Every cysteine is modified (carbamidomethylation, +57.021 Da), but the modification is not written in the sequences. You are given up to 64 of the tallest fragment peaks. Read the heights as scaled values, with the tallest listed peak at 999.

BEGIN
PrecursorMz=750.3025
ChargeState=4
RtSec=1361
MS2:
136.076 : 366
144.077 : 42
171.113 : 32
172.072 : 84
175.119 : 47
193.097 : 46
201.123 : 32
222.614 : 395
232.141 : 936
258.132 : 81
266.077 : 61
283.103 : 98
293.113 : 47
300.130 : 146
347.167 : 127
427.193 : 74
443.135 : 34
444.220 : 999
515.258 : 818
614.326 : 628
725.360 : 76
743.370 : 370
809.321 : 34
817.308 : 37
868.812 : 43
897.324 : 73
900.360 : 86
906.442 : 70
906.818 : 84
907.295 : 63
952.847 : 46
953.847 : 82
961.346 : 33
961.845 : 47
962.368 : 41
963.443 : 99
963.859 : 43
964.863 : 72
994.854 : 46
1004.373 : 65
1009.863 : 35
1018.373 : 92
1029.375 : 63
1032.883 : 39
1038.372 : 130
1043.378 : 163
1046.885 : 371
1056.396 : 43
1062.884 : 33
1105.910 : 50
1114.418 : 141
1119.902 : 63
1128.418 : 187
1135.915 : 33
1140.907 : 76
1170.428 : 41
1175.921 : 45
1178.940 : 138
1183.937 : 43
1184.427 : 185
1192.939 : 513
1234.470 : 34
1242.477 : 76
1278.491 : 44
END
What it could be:
1. NGQCINTVGSFQCQCNEGYEVAPDGR plus a calcium ion in place of two protons (+37.947 Da), site not determined (confidence 0.90)
Source protein: Fibrillin-1 (FBN1, P35555) | Position in protein: 1944-1969 | Neutral mass: 2997.181 Da
Explained peaks: y4 at 444.22; y2 at 232.14; y5 at 515.26; y6 at 614.33; y4^2+ at 222.61; y7 at 743.37; Imm-Y at 136.08; b3 at 300.13; y3 at 347.17; b3-NH3 at 283.10; b2 at 172.07; y5^2+ at 258.13; y7-H2O at 725.36; y4-NH3 at 427.19; y1 at 175.12; YE internal at 293.11; y18^2+ at 1056.40; a2 at 144.08; b4-NH3 at 443.14; VA internal at 171.11; TV internal at 201.12

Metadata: The sample material stems from Homo sapiens. The sample: strain: HEK293T; material: recombinant protein purified from conditioned medium; genotype: wild type; protein: FBN1 C-terminal fragment. Cleaved with trypsin. Acquisition: HCD on Q Exactive.